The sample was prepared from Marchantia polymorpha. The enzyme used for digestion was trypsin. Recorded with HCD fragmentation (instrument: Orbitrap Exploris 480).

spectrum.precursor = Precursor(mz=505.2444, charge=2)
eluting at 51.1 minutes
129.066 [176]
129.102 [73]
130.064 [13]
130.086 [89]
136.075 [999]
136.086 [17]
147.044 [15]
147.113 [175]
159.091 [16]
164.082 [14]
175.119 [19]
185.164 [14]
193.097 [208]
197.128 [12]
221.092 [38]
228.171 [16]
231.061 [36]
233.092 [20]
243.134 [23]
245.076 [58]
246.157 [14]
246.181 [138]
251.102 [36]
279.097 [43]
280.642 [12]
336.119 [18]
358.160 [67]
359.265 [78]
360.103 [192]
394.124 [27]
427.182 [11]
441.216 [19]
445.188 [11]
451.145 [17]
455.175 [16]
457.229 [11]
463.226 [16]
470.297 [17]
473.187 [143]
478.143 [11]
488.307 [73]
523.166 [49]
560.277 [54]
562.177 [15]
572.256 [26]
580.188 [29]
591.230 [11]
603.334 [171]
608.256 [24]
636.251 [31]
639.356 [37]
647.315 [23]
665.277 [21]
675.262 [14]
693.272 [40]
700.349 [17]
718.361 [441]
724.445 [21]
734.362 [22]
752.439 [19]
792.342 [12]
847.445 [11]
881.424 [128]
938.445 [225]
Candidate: AGYDDELVK (prob. 99%)
Mods: none | Theoretical neutral mass: 1008.4764 Da | Mass error: -2.1 ppm | Explained intensity: 86% | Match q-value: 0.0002 | Protein match: Fructose-bisphosphate aldolase (AXG93_4542s1060, A0A176W271) | Protein positions: 49-57 | Protein's organism: Marchantia polymorpha | Neutral mass: 1008.474 Da
Fragment ions:
129.066 [176] b2
129.102 [73] y1-H2O
130.064 [13] n/a
130.086 [89] y1-NH3
136.075 [999] Y immonium
136.086 [17] n/a
147.044 [15] n/a
147.113 [175] y1
159.091 [16] n/a
164.082 [14] n/a
175.119 [19] n/a
185.164 [14] n/a
193.097 [208] internal GY-CO
197.128 [12] n/a
221.092 [38] internal GY
228.171 [16] y2-H2O
231.061 [36] internal DD
233.092 [20] n/a
243.134 [23] internal EL
245.076 [58] internal DE
246.157 [14] n/a
246.181 [138] y2
251.102 [36] internal YD-CO
279.097 [43] internal YD
280.642 [12] n/a
336.119 [18] internal GYD
358.160 [67] internal DEL
359.265 [78] y3
360.103 [192] internal DDE
394.124 [27] internal YDD
427.182 [11] n/a
441.216 [19] y7 2+
445.188 [11] n/a
451.145 [17] internal GYDD
455.175 [16] n/a
457.229 [11] internal DELV
463.226 [16] n/a
470.297 [17] y4-H2O
473.187 [143] internal DDEL
478.143 [11] n/a
488.307 [73] y4
523.166 [49] internal YDDE
560.277 [54] n/a
562.177 [15] n/a
572.256 [26] n/a
580.188 [29] n/a
591.230 [11] n/a
603.334 [171] y5
608.256 [24] n/a
636.251 [31] n/a
639.356 [37] n/a
647.315 [23] n/a
665.277 [21] n/a
675.262 [14] n/a
693.272 [40] n/a
700.349 [17] y6-H2O
718.361 [441] y6
724.445 [21] n/a
734.362 [22] n/a
752.439 [19] n/a
792.342 [12] n/a
847.445 [11] n/a
881.424 [128] y7
938.445 [225] y8